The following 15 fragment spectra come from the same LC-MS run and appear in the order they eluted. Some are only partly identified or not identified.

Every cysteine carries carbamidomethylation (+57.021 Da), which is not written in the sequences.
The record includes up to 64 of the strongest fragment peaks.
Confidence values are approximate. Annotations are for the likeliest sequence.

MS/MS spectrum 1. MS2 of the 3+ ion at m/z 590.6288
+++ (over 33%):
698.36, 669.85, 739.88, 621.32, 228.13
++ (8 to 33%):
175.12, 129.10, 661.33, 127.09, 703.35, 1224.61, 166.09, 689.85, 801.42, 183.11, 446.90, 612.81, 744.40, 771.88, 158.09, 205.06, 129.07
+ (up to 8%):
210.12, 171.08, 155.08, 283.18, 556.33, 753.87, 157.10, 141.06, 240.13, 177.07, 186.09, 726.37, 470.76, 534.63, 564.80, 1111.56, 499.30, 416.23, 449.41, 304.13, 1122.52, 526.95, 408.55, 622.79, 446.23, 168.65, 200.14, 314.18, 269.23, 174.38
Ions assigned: 175.12 y1; 499.30 y5; 556.33 y6; 744.40 y8; 801.42 y9; 564.80 y12 2+; 621.32 y13 2+; 669.85 y14 2+; 698.36 y15 2+; 771.88 y16 2+; 129.07 b2; 228.13 b3; 158.09 y1-NH3; 314.18 y3-NH3; 1111.56 y12-NH3; 1224.61 y13-NH3; 612.81 y13-NH3 2+; 661.33 y14-NH3 2+; 689.85 y15-NH3 2+; 739.88 y16-CH4SO 2+; 210.12 b3-H2O; 200.14 a3; 127.09 internal GP-CO; 129.10 internal GV-CO; 155.08 internal GP; 157.10 internal GV; 171.08 internal P[+15.9949]G; 177.07 internal M[+15.9949]G-CO; 205.06 internal M[+15.9949]G; 304.13 internal GVM[+15.9949]
Ranked matches:
1. AGVM[+15.9949]GPP[+15.9949]GNRGSTGPAGVR (likely)

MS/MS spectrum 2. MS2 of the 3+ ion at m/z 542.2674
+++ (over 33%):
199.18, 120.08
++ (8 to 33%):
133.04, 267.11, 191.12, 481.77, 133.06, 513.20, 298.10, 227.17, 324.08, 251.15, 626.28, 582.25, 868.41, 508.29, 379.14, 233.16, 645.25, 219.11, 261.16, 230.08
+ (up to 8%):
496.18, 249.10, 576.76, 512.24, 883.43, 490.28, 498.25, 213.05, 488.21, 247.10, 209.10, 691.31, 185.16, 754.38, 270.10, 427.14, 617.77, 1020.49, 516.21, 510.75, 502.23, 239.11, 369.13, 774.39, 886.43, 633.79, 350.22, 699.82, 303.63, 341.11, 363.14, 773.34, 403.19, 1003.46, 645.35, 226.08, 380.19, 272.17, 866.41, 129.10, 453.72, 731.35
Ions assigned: 133.06 y1; 247.10 y2; 513.20 y4; 626.28 y5; 754.38 y6; 883.43 y7; 1020.49 y8; 510.75 y8 2+; 699.82 y11 2+; 227.17 b2; 230.08 y2-NH3; 496.18 y4-NH3; 866.41 y7-NH3; 1003.46 y8-NH3; 502.23 y8-NH3 2+; 582.25 y9-NH3 2+; 617.77 y10-NH3 2+; 691.31 y11-NH3 2+; 199.18 a2; 191.12 internal FA-CO; 219.11 internal FA; 233.16 internal IF-CO; 239.11 internal HE-CO; 249.10 internal HE-H2O; 251.15 internal LH; 261.16 internal IF; 267.11 internal HE; 270.10 internal CH-CO; 298.10 internal CH; 369.13 internal ACH; 379.14 internal FAC; 380.19 internal LHE; 427.14 internal CHE; 508.29 internal HEKL; 120.08 immonium F; 133.04 immonium C(cam)
Ranked matches:
1. LIFACHEKLHENN (confident)
Modified residues: only the fixed ones | Bonds covered: 8 of 12 | Protein: Protein S100-A9 (S100a9, P50116) | Peptide ends: one end was not made by the enzyme

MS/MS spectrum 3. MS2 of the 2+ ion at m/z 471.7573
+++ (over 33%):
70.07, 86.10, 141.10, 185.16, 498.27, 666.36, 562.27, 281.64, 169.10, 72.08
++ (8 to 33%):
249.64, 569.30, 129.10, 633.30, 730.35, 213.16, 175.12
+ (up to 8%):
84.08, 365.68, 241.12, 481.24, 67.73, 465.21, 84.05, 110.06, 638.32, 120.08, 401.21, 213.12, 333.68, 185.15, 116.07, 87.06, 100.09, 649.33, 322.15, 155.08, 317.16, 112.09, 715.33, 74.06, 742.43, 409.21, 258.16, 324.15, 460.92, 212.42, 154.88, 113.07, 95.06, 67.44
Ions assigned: 175.12 y1; 322.15 y2; 465.21 y3; 562.27 y4; 281.64 y4 2+; 633.30 y5; 317.16 y5 2+; 730.35 y6; 365.68 y6 2+; 213.16 b2; 258.16 y2-CH4SO; 401.21 y3-CH4SO; 498.27 y4-CH4SO; 249.64 y4-CH4SO 2+; 569.30 y5-CH4SO; 666.36 y6-CH4SO; 333.68 y6-CH4SO 2+; 185.16 a2; 141.10 internal PA-CO; 169.10 internal PA; 213.12 internal PE[+14.0157]-CO; 241.12 internal PE[+14.0157]; 409.21 internal PAPE[+14.0157]; 70.07 immonium P; 72.08 immonium V; 86.10 immonium L/I; 112.09 immonium R-NH3
Ranked matches:
1. VIPAPE[+14.0157]M[+15.9949]R (probable)
Modified residues: methylation on E6 and oxidation on M7 | Bonds covered: 6 of 7 | Protein: Insulin-like growth factor-binding protein 5 (Igfbp5, P24594)

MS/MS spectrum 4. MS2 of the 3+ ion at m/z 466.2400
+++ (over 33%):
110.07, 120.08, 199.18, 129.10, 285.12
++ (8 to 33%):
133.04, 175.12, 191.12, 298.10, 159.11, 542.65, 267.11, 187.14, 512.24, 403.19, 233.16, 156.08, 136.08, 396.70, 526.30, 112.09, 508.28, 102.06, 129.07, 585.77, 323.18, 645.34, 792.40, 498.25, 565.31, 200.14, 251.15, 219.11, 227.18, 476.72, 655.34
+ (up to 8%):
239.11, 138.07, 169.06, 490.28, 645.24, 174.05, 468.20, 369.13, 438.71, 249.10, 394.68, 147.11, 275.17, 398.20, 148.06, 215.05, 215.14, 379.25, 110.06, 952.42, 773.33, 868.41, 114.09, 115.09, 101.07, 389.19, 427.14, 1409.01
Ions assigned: 148.06 y1; 285.12 y2; 398.20 y3; 526.30 y4; 655.34 y5; 792.40 y6; 396.70 y6 2+; 952.42 y7; 476.72 y7 2+; 512.24 y8 2+; 585.77 y9 2+; 227.18 b2; 267.11 y2-H2O; 508.28 y4-H2O; 468.20 y7-NH3 2+; 199.18 a2; 191.12 internal FA-CO; 219.11 internal FA; 251.15 internal LH; 298.10 internal CH; 369.13 internal ACH; 379.25 internal KLH; 427.14 internal CHE; 102.06 immonium E; 110.07 immonium H; 120.08 immonium F; 133.04 immonium C(cam)
Ranked matches:
1. LIFACHEKLHE (confident)
Modified residues: only the fixed ones | Bonds covered: 9 of 10 | Protein: Protein S100-A9 (S100a9, P50116) | Peptide ends: one end was not made by the enzyme

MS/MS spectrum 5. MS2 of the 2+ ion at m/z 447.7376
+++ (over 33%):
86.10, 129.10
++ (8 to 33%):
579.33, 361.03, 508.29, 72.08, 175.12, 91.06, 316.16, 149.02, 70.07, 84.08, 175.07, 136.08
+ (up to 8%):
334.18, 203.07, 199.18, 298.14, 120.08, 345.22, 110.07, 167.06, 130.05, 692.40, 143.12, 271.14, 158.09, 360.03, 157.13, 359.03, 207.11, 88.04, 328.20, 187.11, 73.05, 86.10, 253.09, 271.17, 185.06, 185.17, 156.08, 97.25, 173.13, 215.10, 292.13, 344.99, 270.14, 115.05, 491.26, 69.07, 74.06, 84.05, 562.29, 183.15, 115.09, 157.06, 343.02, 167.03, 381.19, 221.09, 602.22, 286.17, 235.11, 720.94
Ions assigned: 175.12 y1; 345.22 y3; 508.29 y4; 579.33 y5; 692.40 y6; 203.07 b2; 158.09 y1-NH3; 271.17 y2-NH3; 328.20 y3-NH3; 491.26 y4-NH3; 562.29 y5-NH3; 185.06 b2-H2O; 298.14 b3-H2O; 88.04 a1; 175.07 a2; 207.11 internal AY-CO; 221.09 internal YG; 235.11 internal AY; 292.13 internal AYG; 334.18 internal YGL; 86.10 immonium L/I; 136.08 immonium Y
Ranked matches:
1. DSLAYGLR (confident)
Modified residues: none | Bonds covered: 5 of 7 | Protein: Osteopontin (Spp1, P08721) | Peptide ends: one end was not made by the enzyme

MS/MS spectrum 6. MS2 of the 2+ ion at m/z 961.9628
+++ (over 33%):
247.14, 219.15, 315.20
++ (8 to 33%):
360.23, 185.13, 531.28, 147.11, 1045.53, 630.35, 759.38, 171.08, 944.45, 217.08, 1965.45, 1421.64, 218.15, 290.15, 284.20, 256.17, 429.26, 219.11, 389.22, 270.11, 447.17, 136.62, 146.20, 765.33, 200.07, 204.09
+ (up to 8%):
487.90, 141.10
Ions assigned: 147.11 y1; 218.15 y2; 315.20 y3; 531.28 y5; 630.35 y6; 759.38 y7; 944.45 y9; 1045.53 y10; 1421.64 y13; 247.14 b2; 360.23 b3; 219.15 a2; 185.13 internal IA; 217.08 internal TD; 256.17 internal IAA; 284.20 internal VIA; 447.17 internal CTGQ
Ranked matches:
1. FVIAATDCTGQEVTDPAK (confident)
Modified residues: only the fixed ones | Bonds covered: 11 of 17 | Protein: Alpha-2-HS-glycoprotein (Ahsg, P24090) | Peptide ends: one end was not made by the enzyme

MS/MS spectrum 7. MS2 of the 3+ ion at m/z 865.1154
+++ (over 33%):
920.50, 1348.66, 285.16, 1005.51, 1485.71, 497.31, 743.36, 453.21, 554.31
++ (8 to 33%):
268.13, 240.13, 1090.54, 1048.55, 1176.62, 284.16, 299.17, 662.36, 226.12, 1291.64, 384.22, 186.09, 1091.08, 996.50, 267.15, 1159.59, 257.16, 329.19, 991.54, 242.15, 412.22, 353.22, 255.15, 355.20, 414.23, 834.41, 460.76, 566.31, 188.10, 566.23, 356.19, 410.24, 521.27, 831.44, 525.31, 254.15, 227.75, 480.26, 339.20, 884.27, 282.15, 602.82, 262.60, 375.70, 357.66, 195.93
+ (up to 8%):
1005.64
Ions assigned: none made
Ranked matches: unassigned

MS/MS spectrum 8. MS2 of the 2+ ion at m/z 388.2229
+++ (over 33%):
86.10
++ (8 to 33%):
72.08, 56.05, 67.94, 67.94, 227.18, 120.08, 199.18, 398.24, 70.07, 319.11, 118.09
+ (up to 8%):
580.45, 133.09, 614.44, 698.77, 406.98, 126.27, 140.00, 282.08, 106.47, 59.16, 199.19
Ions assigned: 118.09 y1; 227.18 b2; 398.24 b4; 199.18 a2; 319.11 internal GNM[+15.9949]; 72.08 immonium V; 86.10 immonium L/I
Ranked matches:
1. LLGNM[+15.9949]IV (possible)

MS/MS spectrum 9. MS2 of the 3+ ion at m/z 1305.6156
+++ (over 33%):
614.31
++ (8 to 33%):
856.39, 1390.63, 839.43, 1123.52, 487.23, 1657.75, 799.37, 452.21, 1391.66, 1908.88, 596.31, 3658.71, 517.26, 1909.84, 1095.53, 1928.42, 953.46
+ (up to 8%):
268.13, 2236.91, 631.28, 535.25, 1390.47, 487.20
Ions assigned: 517.26 y4; 614.31 y5; 839.43 y7; 487.23 b5; 631.28 b7; 799.37 b9; 856.39 b10; 1123.52 b13; 1390.63 b16; 1657.75 b19; 1908.88 b22; 596.31 y5-H2O; 268.13 internal GPP[+15.9949]; 535.25 internal PP[+15.9949]GP[+15.9949]PG
Ranked matches:
1. GRTGDSGPAGPP[+15.9949]GP[+15.9949]PGP[+15.9949]PGPPGPPSGGYDFSFLPQPP[+15.9949]QEK (unlikely)
2. GRTGDSGPAGP[+15.9949]PGPP[+15.9949]GP[+15.9949]PGPPGPPSGGYDFSFLPQPP[+15.9949]QEK (unlikely)
3. GRTGDSGPAGP[+15.9949]PGP[+15.9949]PGPP[+15.9949]GPPGPPSGGYDFSFLPQPP[+15.9949]QEK (unlikely)

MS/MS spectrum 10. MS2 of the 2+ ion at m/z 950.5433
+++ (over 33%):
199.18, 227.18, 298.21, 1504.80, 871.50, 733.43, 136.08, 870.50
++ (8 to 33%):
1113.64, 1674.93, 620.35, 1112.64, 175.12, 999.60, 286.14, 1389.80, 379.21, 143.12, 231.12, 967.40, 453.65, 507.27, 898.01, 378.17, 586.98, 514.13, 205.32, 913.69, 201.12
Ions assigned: 175.12 y1; 379.21 y3; 507.27 y4; 620.35 y5; 733.43 y6; 870.50 y7; 1112.64 y9; 227.18 b2; 298.21 b3; 199.18 a2; 378.17 internal VDY; 136.08 immonium Y; 1113.64 y9 isotope
Ranked matches:
1. LIAVDYLNKHLLQGFR (confident)
Modified residues: none | Bonds covered: 9 of 15 | Protein: Alpha-2-HS-glycoprotein (Ahsg, P24090) | Peptide ends: one end was not made by the enzyme

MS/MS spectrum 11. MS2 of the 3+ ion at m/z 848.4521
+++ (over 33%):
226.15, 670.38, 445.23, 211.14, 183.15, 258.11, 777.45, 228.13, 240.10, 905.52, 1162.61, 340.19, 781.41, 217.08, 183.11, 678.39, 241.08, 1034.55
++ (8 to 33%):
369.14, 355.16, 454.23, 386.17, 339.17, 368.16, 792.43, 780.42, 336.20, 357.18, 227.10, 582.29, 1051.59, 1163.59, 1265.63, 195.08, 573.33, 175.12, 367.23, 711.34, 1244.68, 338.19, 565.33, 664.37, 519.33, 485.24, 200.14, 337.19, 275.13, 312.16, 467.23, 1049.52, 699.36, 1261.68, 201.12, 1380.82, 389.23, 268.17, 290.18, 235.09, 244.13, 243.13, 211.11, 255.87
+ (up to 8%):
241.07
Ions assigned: 235.09 y2; 445.23 y4; 573.33 y5; 670.38 y6; 211.14 b2; 678.39 b6; 777.45 b7; 905.52 b8; 1034.55 b9; 1162.61 b10; 1261.68 b11; 217.08 y2-H2O; 780.42 y7-H2O; 781.41 y7-NH3; 1265.63 y11-NH3; 183.15 a2; 339.17 internal EQV-H2O; 340.19 internal LPE; 355.16 internal PEQ; 357.18 internal EQV; 368.16 internal QEQ-H2O; 386.17 internal QEQ; 454.23 internal PEQV; 485.24 internal EQVQ; 565.33 internal PKPLE; 582.29 internal PEQVQ; 664.37 internal PLPEQV
Ranked matches:
1. LPLPEQVQEQVQEQVQPKPLES (confident)
Modified residues: none | Bonds covered: 11 of 21 | Protein: Apolipoprotein A-IV (Apoa4, P02651) | Peptide ends: one end was not made by the enzyme

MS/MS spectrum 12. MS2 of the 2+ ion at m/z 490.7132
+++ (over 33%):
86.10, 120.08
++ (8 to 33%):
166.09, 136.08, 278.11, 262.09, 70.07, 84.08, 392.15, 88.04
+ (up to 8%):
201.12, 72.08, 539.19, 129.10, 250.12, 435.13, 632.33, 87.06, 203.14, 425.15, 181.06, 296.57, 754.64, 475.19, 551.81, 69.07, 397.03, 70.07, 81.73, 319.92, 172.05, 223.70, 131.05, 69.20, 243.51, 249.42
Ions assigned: 166.09 y1; 278.11 b2; 392.15 b3; 539.19 b4; 87.06 a1; 250.12 a2; 262.09 internal NM[+15.9949]; 425.15 internal YNM[+15.9949]; 86.10 immonium L/I; 120.08 immonium F; 136.08 immonium Y
Ranked matches:
1. NYNM[+15.9949]YIF (probable)
Modified residues: oxidation on M4 | Bonds covered: 4 of 6 | Protein: SPARC (Sparc, P16975) | Peptide ends: one end was not made by the enzyme

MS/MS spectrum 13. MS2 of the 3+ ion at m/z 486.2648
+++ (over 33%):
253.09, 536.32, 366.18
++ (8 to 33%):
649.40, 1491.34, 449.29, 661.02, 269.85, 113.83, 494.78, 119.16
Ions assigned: 449.29 y3; 536.32 y4; 649.40 y5; 253.09 b2; 366.18 b3
Ranked matches:
1. DHIIDDVISFIR[+14.0157] (possible)

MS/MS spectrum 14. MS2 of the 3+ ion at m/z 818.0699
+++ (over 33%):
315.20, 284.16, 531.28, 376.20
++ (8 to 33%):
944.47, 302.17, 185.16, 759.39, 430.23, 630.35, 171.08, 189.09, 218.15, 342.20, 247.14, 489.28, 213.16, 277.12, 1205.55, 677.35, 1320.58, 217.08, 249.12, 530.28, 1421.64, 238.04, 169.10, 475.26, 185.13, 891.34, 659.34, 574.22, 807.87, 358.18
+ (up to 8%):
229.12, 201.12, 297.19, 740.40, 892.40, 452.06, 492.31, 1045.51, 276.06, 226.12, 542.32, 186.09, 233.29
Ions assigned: 218.15 y2; 315.20 y3; 430.23 y4; 531.28 y5; 630.35 y6; 759.39 y7; 944.47 y9; 1045.51 y10; 1205.55 y11; 1320.58 y12; 1421.64 y13; 189.09 b2; 302.17 b3; 530.28 b5; 677.35 b6; 201.12 y2-NH3; 297.19 y3-H2O; 171.08 b2-H2O; 284.16 b3-H2O; 659.34 b6-H2O; 169.10 internal PA; 185.13 internal IA; 185.16 internal LV-CO; 186.09 internal GQ; 213.16 internal LV; 217.08 internal TD; 229.12 internal VE; 247.14 internal FV; 249.12 internal EF-CO; 276.06 internal DC; 277.12 internal EF; 342.20 internal LVE; 475.26 internal VEFV
Ranked matches:
1. STLVEFVIAATDCTGQEVTDPAK (confident)
Modified residues: only the fixed ones | Bonds covered: 15 of 22 | Protein: Alpha-2-HS-glycoprotein (Ahsg, P24090) | Peptide ends: one end was not made by the enzyme

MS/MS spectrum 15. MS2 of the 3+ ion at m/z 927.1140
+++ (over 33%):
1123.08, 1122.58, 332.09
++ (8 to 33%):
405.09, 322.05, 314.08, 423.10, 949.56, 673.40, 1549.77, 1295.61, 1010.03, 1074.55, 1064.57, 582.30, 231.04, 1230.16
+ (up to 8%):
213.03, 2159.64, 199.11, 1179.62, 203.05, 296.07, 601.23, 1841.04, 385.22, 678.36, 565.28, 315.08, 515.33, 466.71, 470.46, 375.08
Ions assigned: 515.33 y4; 673.40 y6; 949.56 y8; 1064.57 y9; 1549.77 y13; 1010.03 y17 2+; 1074.55 y18 2+; 1123.08 y19 2+; 1179.62 y20 2+; 1230.16 y21 2+; 385.22 y3-NH3; 601.23 internal PCVED
Ranked matches:
1. CCTLPEAQ[+0.9840]RLPCVEDYLSAILNR (probable)
Modified residues: deamidation on Q8 | Bonds covered: 10 of 22 | Protein: Albumin (Alb, P02770)

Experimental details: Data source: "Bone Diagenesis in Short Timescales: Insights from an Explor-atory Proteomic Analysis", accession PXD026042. Species of origin: Rattus rattus. Exploratory bottom-up proteomics of rat limb bones to see how post-mortem conditions affect bone protein decay over short forensic timescales. Whole carcasses and excised fleshed limbs were exposed on a plastic surface, and defleshed bones were buried in soil. Samples were retrieved at intervals over 28 weeks, with 0-week controls. Experimental condition: material: limb bone; extract: acid-insoluble guanidine hydrochloride extract. Protein digestion was performed with trypsin. Measurements were performed with Q Exactive HF as the instrument.